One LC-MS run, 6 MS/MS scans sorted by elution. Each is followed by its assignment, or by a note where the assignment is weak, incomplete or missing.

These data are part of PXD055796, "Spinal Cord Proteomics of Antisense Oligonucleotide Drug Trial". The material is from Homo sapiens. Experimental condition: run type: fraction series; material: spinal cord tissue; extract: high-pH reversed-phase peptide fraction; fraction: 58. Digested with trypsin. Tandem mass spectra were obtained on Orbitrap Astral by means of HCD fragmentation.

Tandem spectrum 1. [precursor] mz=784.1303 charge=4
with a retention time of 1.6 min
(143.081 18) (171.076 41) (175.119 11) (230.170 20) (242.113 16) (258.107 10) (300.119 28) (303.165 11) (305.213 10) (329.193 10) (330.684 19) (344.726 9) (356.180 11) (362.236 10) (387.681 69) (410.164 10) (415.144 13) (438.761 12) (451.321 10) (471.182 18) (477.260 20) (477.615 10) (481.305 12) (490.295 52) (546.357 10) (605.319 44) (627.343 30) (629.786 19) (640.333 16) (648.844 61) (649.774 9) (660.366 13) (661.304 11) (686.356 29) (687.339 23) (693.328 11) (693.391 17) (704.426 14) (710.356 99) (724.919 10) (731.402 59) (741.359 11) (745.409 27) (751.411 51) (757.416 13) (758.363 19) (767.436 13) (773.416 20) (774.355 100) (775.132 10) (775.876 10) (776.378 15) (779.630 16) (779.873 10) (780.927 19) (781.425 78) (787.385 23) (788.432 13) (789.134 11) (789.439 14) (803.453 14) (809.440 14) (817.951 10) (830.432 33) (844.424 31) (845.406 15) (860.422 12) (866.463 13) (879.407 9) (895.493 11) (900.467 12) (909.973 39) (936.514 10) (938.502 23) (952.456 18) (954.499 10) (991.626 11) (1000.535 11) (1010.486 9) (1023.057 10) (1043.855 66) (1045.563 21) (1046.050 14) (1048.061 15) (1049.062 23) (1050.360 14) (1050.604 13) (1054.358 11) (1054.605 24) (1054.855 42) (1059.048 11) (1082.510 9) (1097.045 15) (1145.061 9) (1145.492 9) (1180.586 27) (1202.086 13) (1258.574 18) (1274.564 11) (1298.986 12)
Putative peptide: none found

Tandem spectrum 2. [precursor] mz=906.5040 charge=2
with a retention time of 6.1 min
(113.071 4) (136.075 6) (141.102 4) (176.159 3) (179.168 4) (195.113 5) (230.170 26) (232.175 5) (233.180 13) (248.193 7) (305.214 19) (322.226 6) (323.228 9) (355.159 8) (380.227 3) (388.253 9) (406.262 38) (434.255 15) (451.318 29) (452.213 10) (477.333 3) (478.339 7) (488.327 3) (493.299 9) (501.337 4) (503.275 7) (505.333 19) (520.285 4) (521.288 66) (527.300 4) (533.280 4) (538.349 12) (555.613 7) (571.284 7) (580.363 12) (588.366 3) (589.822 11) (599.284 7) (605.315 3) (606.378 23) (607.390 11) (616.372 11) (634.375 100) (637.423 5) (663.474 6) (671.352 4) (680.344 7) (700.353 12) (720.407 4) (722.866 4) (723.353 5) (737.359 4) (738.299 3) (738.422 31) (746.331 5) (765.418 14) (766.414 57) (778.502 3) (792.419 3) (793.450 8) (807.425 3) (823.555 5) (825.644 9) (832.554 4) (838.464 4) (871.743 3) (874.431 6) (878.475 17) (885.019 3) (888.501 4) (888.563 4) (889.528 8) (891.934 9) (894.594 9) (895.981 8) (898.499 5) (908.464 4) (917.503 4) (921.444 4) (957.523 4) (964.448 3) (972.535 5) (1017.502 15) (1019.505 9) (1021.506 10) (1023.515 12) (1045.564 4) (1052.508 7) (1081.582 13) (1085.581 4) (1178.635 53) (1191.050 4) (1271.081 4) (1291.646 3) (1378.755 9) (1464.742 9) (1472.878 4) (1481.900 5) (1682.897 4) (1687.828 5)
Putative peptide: (tmtpro)-ESLPPEQFEK(tmtpro)
Confidence: almost certain
Lower-ranked matches: none in contention
Peak labels:
b3 634.375
b2 521.288
y7 1178.635
a1 406.262
y1 451.318
a3 606.378
intact tag 305.214
b1 434.255
y6 1081.582
y2 580.363
y7++ 589.822
internal-PPEQ 452.213
y9 1378.755
a2 493.299
internal-PEQ 355.159
b2-H2O 503.275
internal-PPEQF 599.284
y4-NH3 838.464
b6 957.523
b7 1085.581

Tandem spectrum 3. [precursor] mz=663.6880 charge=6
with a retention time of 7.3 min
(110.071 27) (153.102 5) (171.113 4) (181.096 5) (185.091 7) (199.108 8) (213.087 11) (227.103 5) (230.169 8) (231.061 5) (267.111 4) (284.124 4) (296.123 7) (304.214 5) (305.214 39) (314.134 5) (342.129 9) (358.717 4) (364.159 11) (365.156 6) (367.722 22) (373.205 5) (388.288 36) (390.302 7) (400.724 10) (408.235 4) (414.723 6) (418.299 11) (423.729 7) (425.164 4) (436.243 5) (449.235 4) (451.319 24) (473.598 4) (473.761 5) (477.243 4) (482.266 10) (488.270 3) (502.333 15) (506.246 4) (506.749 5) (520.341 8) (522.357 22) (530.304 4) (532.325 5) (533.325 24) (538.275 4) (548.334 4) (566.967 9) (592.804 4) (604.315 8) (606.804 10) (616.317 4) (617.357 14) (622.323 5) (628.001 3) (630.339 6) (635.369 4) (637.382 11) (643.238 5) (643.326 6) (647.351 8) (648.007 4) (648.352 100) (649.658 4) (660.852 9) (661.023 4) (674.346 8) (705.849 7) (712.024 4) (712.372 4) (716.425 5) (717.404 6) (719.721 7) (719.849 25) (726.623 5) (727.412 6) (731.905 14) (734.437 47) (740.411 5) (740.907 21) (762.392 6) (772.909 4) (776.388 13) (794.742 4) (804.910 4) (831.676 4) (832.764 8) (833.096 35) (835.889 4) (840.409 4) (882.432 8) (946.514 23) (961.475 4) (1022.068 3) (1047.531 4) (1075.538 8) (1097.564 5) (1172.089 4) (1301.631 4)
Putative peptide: (tmtpro)-IDDPTDSK(tmtpro)PEDWDK(tmtpro)PEHIPDPDAK(tmtpro)
Confidence: highly likely
Lower-ranked matches: none in contention
Peak labels:
b3 648.352
y4 734.437
intact tag 305.214
y16+++ 833.096
imm(H) 110.071
b2 533.325
y1 451.319
y6 946.514
y4++ 367.722
y2 522.357
b8++ 740.907
internal-SK(tmtpro)-H2O 502.333
internal-DSK(tmtpro)-H2O 617.357
b8-H2O++ 731.905
internal-DP 213.087
b1 418.299
y3 637.382
internal-PEH 364.159
internal-PED 342.129
precursor-NH3^6 660.852
internal-PEDWDK(tmtpro) 1075.538
internal-SK(tmtpro) 520.341
internal-PT 199.108
internal-DP-CO 185.091
internal-DPT-H2O 296.123
a1 390.302
y4-NH3 717.404
b3-H2O 630.339
internal-PT-H2O 181.096
y4-H2O 716.425
internal-PEDWD 643.238
internal-DD 231.061
internal-DPT 314.134
y6++ 473.761
internal-PE 227.103
internal-PEHI 477.243
b6 961.475
y7++ 530.304
internal-PDPD 425.164
internal-PT-CO 171.113
internal-DSK(tmtpro) 635.369
internal-PDA 284.124
y4-H2O++ 358.717
internal-DK(tmtpro) 548.334
precursor-NH3^6 M+1 661.023

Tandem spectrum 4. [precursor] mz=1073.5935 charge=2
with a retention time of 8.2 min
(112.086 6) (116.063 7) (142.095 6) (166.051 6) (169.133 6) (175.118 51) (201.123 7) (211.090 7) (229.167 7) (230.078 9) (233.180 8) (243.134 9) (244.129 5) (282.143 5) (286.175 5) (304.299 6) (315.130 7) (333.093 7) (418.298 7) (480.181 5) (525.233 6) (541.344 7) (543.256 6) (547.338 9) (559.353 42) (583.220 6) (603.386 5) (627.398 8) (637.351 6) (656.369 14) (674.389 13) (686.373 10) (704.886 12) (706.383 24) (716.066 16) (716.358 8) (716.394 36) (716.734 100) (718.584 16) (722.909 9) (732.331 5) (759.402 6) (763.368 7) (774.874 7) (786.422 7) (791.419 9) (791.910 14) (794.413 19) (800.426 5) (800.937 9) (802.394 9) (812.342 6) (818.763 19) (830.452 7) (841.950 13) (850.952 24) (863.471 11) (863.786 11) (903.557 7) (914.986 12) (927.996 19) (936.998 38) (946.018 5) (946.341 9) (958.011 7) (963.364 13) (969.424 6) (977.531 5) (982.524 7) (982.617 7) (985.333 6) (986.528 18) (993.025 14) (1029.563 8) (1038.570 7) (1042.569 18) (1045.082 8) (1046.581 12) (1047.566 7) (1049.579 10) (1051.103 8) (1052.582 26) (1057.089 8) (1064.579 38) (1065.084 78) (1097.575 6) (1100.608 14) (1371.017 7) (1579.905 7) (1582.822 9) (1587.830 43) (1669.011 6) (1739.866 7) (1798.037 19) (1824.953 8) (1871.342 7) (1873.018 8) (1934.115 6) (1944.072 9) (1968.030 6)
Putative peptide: (tmtpro)-LEVERDNLAQDLATVR
Confidence: almost certain
Lower-ranked matches: none in contention
Peak labels:
precursor-NH3++ 1065.084
y1 175.118
b11 1587.830
y5 559.353
b14++ 936.998
precursor-H2O++ 1064.579
b12++ 850.952
b14-H2O++ 927.996
b11++ 794.413
b15++ 986.528
y6-H2O 656.369
y10 1100.608
y14-NH3++ 791.910
b12-H2O++ 841.950
y6 674.389
b6 1046.581
y12++ 686.373
internal-DN 230.078
y14-H2O++ 791.419
y14-NH3 1582.822
b2 547.338
b14 1873.018
b6-NH3 1029.563
internal-TV 201.123
y5-H2O 541.344
internal-AQD 315.130
b1 418.298
b8++ 637.351
imm(R-NH3) 112.086
b15-H2O++ 977.531
internal-LAT 286.175
y14++ 800.426

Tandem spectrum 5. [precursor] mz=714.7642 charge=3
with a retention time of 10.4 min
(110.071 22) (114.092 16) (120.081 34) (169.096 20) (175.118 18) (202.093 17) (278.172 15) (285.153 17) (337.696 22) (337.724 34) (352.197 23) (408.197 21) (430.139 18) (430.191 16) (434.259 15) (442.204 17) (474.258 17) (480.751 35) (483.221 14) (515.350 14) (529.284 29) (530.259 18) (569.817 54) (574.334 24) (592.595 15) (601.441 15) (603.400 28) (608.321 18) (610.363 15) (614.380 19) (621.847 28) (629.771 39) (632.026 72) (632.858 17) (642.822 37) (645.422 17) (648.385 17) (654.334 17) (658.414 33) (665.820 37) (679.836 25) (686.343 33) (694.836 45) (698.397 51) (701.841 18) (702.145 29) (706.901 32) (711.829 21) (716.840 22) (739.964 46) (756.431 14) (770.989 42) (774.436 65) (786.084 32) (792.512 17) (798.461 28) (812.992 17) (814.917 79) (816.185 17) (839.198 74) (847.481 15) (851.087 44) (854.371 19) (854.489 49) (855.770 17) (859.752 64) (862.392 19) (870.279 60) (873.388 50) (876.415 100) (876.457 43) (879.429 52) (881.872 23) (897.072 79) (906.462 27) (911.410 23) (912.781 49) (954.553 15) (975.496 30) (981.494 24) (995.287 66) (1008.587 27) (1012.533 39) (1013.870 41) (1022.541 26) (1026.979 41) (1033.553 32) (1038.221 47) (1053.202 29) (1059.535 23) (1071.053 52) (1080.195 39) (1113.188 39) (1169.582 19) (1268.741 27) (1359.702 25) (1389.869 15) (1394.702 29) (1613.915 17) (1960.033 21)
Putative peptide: (tmtpro)-ELTGRTLLSVPGYK(tmtpro)
Confidence: less likely
Lower-ranked matches: none in contention
Peak labels:
y2 614.380
b3 648.385
b1 434.259
y6 954.553
b12-NH3++ 756.431

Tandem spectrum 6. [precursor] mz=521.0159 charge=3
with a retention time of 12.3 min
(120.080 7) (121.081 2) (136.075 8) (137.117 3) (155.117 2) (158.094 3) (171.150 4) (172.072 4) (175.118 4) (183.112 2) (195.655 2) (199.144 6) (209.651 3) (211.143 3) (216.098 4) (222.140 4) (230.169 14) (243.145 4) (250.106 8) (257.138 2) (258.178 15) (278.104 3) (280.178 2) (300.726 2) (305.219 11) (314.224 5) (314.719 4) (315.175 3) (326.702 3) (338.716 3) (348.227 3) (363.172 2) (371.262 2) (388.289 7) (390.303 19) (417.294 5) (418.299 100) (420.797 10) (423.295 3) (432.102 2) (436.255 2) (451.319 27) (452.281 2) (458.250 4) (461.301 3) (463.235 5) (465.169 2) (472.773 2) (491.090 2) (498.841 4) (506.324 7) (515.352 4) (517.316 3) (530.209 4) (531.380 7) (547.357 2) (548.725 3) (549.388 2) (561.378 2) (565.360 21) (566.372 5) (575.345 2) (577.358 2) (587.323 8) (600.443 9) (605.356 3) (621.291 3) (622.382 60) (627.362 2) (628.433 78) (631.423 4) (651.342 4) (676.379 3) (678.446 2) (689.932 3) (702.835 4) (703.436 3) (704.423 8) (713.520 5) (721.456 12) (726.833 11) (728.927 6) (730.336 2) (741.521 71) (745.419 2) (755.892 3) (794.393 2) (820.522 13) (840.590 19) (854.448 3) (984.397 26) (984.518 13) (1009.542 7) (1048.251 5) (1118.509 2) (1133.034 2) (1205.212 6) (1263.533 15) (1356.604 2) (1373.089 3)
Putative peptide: (tmtpro)-IPLLVVGNK(tmtpro)
Confidence: almost certain
Lower-ranked matches: none in contention
Peak labels:
b1 418.299
b3 628.433
b4 741.521
y3 622.382
y1 451.319
y2 565.360
a1 390.303
b5 840.590
y5 820.522
y4 721.456
a3 600.443
y4-NH3 704.423
internal-VV 199.144
a4 713.520
internal-VV-CO 171.150
b2 515.352
internal-GN 172.072
internal-PL 211.143
internal-PLLV 423.295
y3-NH3 605.356
y2-H2O 547.357